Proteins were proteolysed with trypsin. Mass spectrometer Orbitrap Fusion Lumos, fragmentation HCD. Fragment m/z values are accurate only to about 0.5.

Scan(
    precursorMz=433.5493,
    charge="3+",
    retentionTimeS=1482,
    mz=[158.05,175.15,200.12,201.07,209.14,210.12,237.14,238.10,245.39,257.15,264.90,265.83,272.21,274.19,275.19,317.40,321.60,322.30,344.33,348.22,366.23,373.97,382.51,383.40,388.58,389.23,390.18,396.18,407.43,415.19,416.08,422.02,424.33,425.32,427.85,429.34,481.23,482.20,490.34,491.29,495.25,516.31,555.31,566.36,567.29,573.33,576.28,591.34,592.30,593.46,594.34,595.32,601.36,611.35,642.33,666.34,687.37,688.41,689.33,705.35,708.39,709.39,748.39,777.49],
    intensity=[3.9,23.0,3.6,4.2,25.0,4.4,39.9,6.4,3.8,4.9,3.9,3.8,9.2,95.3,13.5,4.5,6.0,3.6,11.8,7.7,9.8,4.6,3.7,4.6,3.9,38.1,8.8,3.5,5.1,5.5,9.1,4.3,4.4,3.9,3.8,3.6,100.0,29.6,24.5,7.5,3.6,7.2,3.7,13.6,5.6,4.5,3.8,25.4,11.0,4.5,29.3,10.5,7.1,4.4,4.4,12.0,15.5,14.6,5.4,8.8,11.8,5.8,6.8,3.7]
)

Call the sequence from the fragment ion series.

The 3+ precursor at m/z 433.5493 corresponds to a neutral mass of 1297.626 Da.

y ladder, read from the C-terminal end, beginning with water plus a proton (19.018):
y1 175.15: +156.13 = R
y2 274.19: +99.04 = V
y3 389.23: +115.04 = D
y4 490.34: +101.11 = T
y5 591.34: +101.00 = T
y6 705.35: +114.01 = N
Delta mass, final y ion to intact peptide (MH+): 593.28 = an unresolved gap

Stepping through the b ions from the N-terminus, beginning from a proton (1.007):
b2 237.14: +236.13 = perhaps H + V (order unknown)
b3 366.23: +129.09 = E
b4 481.23: +115.00 = D
b5 594.34: +113.11 = L/I
b6 708.39: +114.05 = N

Combined: <236.13>EDLNTTDVR. These steps give only the mass of each gap. Any L could be I.

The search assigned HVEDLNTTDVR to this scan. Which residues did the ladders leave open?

236.13: HV, 236.127 by calculation
Calculated mass 1297.626 Da; observed 1297.626 Da.

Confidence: secure, 99%
Annotated peaks: y1 +R 175.15, y2 +V 274.19, y3 +D 389.23, y4 +T 490.34, y5 +T 591.34, y6 +N 705.35, b2 +HV 237.14, b3 +E 366.23, b4 +D 481.23, b5 +L 594.34, b6 +N 708.39, y2-17 257.15, y6-18 687.37, y6-18(2+) 344.33, b3-18 348.22, b5-18 576.28, a2 209.14, y3 iso1 390.18, b4 iso1 482.20, y4 iso1 491.29, y5 iso1 592.30, b5 iso1 595.32, b6 iso1 709.39